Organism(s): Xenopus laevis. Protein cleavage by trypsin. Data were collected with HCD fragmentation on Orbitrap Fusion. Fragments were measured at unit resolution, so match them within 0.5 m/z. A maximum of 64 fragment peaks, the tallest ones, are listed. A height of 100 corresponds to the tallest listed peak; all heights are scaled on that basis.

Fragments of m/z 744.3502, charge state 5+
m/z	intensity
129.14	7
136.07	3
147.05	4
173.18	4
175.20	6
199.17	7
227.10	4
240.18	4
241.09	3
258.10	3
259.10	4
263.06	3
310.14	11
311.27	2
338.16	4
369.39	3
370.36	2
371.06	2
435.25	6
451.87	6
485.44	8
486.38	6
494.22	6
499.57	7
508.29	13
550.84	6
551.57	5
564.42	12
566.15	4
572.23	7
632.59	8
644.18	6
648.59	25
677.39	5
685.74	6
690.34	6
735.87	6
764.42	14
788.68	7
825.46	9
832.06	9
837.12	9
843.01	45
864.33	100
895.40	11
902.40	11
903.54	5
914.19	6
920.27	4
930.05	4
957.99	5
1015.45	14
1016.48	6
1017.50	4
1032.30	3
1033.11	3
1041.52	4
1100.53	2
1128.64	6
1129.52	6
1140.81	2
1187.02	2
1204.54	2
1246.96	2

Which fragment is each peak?
175.20 y1 | 564.42 y6 | 677.39 y7 | 764.42 y8 | 895.40 y9 | 832.06 y22 3+ | 258.10 b2 | 902.40 b7 | 1015.45 b8 | 508.29 b8 2+ | 1128.64 b9 | 240.18 b2-H2O | 1041.52 b17-H2O 2+ | 864.33 y23 3+ or b14 2+ | 903.54 b7 isotope | 1016.48 b8 isotope

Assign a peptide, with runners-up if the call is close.
KEKEEEELLPESERPEM(+15.99)LSEQEHMSISGSSAR
Confidence: 95%

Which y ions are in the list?
y1, y6, y7, y8, y9 and y22.

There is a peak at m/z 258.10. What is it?
The signal at m/z 258.10 is annotated b2: the first 2 residues (KE), charge 1+.

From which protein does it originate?
RRM domain-containing protein (XELAEV_18032548mg, A0A974CQ70), residues 401 to 432; it is shared, with other genes numbering 1.

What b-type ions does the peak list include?
b2, b7, b8 and b9.